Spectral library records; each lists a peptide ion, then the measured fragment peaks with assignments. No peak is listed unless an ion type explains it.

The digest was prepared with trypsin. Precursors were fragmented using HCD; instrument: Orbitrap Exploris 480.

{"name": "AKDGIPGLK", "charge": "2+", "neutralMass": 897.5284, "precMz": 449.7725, "ms2": {"129.102": [100, "y1-H2O"], "130.087": [5, "y1-NH3"], "147.113": [11, "y1"], "183.113": [3, "b2-NH3"], "200.139": [11, "b2"], "260.197": [2, "y2"], "268.166": [4, "GIP internal"], "286.139": [2, "DGI internal"], "315.166": [4, "b3"], "317.219": [1, "y3"], "405.740": [4, "y8-NH3^2+"], "414.269": [41, "y4"], "457.279": [2, "a5"], "485.273": [3, "b5"], "584.377": [11, "y6"], "639.350": [2, "b7"], "681.400": [2, "y7-H2O"], "699.404": [50, "y7"], "724.436": [2, "a8"], "752.436": [2, "b8"]}}
Estimated confidence: 99%

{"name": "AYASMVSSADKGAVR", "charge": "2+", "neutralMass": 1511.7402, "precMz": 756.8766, "ms2": {"136.076": [20, "immonium Y"], "175.119": [13, "y1"], "207.113": [29, "a2"], "235.107": [37, "b2"], "306.145": [19, "b3"], "375.167": [13, "b4-H2O"], "393.181": [11, "b4"], "402.246": [7, "y4"], "495.272": [8, "y10^2+"], "506.206": [12, "b5-H2O"], "524.216": [8, "b5"], "530.341": [21, "y5"], "560.793": [10, "y11^2+"], "595.294": [6, "a6"], "604.308": [29, "y12^2+"], "623.284": [5, "b6"], "639.827": [37, "y13^2+"], "645.370": [9, "y6"], "716.404": [11, "y7"], "721.353": [13, "y14^2+"], "747.871": [16, "p-H2O^2+"], "803.437": [26, "y8"], "890.468": [100, "y9"], "989.537": [61, "y10"], "1120.578": [23, "y11"], "1207.612": [26, "y12"], "1278.649": [19, "y13"]}}
Estimated confidence: 99%